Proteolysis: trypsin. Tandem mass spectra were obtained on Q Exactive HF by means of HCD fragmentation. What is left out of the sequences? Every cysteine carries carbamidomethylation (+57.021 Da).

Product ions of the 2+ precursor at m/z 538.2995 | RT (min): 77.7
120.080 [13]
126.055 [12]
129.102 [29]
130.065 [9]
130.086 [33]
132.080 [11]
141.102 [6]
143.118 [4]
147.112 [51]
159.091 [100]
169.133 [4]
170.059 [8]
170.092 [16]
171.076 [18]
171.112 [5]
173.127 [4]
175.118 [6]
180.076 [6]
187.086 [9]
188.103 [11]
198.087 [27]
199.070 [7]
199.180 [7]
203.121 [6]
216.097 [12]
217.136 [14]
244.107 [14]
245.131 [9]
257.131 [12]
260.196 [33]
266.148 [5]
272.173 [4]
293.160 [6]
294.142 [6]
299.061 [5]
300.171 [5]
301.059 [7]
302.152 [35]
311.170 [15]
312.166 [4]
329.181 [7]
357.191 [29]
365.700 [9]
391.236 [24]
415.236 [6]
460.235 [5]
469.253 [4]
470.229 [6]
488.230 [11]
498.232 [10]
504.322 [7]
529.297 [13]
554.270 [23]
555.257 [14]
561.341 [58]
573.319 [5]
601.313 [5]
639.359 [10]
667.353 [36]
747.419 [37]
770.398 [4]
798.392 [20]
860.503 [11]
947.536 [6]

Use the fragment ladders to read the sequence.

At charge 2+, a precursor m/z of 538.2995 gives a neutral mass of 1074.584 Da.

With water plus a proton (19.018) as the starting point, the y ladder from the C-terminus reads:
y1 147.112: +128.094 = K
y2 260.196: +113.084 = L/I
y3 391.236: +131.040 = M
y4 504.322: +113.086 = L/I
y5 561.341: +57.019 = G
y6 747.419: +186.078 = W
y7 860.503: +113.084 = L/I
y8 947.536: +87.033 = S
Whole peptide (MH+) minus the last y ion: 128.06 = Q

b series | from N-terminus | start H+ (1.007):
b2 216.097: +215.090 = a gap that fits N + T, or Q + S (order open)
b3 329.181: +113.084 = L/I

Peptide: QSLWGLMIK | calculated mass: 1074.590 Da. Telling L from I takes more than these masses.

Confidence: confident, 99%
Fragment ions: y1-H2O (129.102), y1-NH3 (130.086), int. GL-CO (143.118), y1 (147.112), imm W (159.091), int. GL (171.112), a2 (188.103), b2-H2O (198.087), b2-NH3 (199.070), b2 (216.097), int. LM-CO (217.136), int. WG (244.107), int. LM (245.131), y2 (260.196), int. LW-CO (272.173), int. LW (300.171), int. GLM (302.152), b3-H2O (311.170), b3 (329.181), int. LWG (357.191), y6-NH3(2+) (365.700), y3 (391.236), int. GLMI (415.236), int. WGLM (488.230), b4-NH3 (498.232), y4 (504.322), prec-H2O(2+) (529.297), b5-H2O (554.270), b5-NH3 (555.257), y5 (561.341), b6-H2O (667.353), y6 (747.419), b7-H2O (798.392), y7 (860.503), y8 (947.536)